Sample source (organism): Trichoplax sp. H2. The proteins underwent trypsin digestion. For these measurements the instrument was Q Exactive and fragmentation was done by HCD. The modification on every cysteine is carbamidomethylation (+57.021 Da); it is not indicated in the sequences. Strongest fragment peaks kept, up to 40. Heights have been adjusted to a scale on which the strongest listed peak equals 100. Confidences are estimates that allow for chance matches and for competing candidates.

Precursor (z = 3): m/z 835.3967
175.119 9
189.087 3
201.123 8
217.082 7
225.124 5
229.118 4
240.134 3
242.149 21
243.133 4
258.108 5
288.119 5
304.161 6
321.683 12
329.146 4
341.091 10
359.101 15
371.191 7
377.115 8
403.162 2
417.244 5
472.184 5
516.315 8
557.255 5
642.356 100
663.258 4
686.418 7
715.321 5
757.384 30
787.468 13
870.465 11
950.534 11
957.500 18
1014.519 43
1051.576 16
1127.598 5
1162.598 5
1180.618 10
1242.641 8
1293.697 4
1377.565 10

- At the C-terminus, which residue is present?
  R, arginine.

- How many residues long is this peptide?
  The peptide is 25 residues long.

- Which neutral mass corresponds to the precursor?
  2503.168 Da, calculated as (m/z − 1.00728) × 3.

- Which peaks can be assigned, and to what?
  y1 +R = 175.119, y2 +E = 304.161, y3 +L = 417.244, y5 +PQ = 642.356, y5^2 = 321.683, y6 +D = 757.384, y7 +L = 870.465, y8 +S = 957.500, y9 +G = 1014.519, y10 +L = 1127.598, y11 +D = 1242.641, b2 +LQ = 242.149, b3 +E = 371.191, b5 +AD = 557.255, b7 +SA = 715.321, b15 = 1377.565, b2-NH3 = 225.124, internal ST = 189.087, internal SL = 201.123, internal DL = 229.118, internal LE = 243.133, internal QE = 258.108, internal TAD = 288.119, internal QEA = 329.146

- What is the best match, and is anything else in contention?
  LQEADSAGGSSSTADLGSLDPQLER
Probability correct: 99%

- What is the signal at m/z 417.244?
  m/z: 417.244 | Ion: y3 | Description: the last 3 residues (LER), charge 1+